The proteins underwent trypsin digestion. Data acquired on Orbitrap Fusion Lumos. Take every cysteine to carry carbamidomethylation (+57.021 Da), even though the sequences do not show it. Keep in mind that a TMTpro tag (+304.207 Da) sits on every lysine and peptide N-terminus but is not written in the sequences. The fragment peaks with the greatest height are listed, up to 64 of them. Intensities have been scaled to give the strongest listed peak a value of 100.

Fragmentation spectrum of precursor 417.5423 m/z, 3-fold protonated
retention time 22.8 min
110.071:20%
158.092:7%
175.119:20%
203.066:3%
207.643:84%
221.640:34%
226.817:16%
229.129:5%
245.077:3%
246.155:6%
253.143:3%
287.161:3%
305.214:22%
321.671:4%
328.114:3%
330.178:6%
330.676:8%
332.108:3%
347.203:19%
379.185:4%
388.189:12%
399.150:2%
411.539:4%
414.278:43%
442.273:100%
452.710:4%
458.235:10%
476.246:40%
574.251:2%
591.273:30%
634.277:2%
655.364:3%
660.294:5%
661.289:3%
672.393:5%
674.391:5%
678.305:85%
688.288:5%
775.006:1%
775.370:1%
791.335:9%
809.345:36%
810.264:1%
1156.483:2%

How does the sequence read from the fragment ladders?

Converting the precursor at m/z 417.5423 (3+) to neutral mass gives 1249.605 Da.

y ladder from the C-terminus, baseline water + proton = 19.018:
y1 175.119: +156.101 = R
y2 246.155: +71.036 = A
y3 347.203: +101.048 = T
y4 476.246: +129.043 = E
y5 591.273: +115.027 = D
y6 678.305: +87.032 = S
y7 809.345: +131.040 = M
Beyond the last y ion, up to the whole peptide (MH+): 441.27 = H with the terminal +304.21

From the N-terminus, the b series, with one proton (1.007) as its origin:
b1 442.273: +441.266 = H with the terminal +304.21
b? 775.370: +333.097 = a gap consistent with M(+15.99) + W

This spectrum was matched to HMSDETAR, which has a computed mass of 1249.605 Da.

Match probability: 0.99
Peak identities:
  110.071 imm(H)
  158.092 y1-NH3
  175.119 y1
  203.066 SD internal
  221.640 b1(2+)
  229.129 y2-NH3
  245.077 DE internal
  246.155 y2
  287.161 b2(2+)
  305.214 cleaved tag
  321.671 b3-H2O(2+)
  330.178 y3-NH3
  330.676 b3(2+)
  332.108 SDE internal
  347.203 y3
  379.185 b4-H2O(2+)
  388.189 b4(2+)
  411.539 parent-H2O(3+)
  414.278 a1
  442.273 b1
  452.710 b5(2+)
  458.235 y4-H2O
  476.246 y4
  574.251 y5-NH3
  591.273 y5
  660.294 y6-H2O
  678.305 y6
  775.370 b4
  791.335 y7-H2O
  809.345 y7